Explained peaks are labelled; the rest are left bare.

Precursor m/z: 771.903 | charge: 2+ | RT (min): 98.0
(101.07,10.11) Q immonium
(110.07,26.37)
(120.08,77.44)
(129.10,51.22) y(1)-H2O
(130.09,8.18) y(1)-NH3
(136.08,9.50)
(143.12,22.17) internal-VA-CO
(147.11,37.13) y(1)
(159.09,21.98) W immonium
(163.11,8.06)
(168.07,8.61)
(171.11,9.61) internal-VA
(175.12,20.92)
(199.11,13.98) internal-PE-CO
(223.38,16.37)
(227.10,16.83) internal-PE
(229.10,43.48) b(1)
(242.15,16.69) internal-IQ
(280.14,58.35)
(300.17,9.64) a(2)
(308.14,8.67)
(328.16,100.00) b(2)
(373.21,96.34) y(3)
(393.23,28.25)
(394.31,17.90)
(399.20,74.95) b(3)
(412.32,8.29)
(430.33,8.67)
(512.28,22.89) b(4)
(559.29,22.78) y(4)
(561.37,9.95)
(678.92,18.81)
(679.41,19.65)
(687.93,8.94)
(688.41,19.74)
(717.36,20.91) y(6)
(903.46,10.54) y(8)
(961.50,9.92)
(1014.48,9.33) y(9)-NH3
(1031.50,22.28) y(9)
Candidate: (ac)-WVAIQSVSAWPEK (0.99)
Modified residues: acetylation on the N-terminus | Chemical formula: C73H107N17O20 | Intensity explained: 63% | Bonds covered: 9 of 12 | Source protein: Cytosolic non-specific dipeptidase (CNDP2, Q96KP4) | Location: 25-37 | Species: Homo sapiens | Observed mass: 1541.791 Da | Residues the ladder does not order: S6-V7, S8-A9, P11-E12

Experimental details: The sample analysed here came from Homo sapiens. Conditions of this sample: material: liver tissue; method: LC-MS/MS, Q Exactive HF. The peptides come from proteins digested with trypsin. Note that fragmentation was by HCD.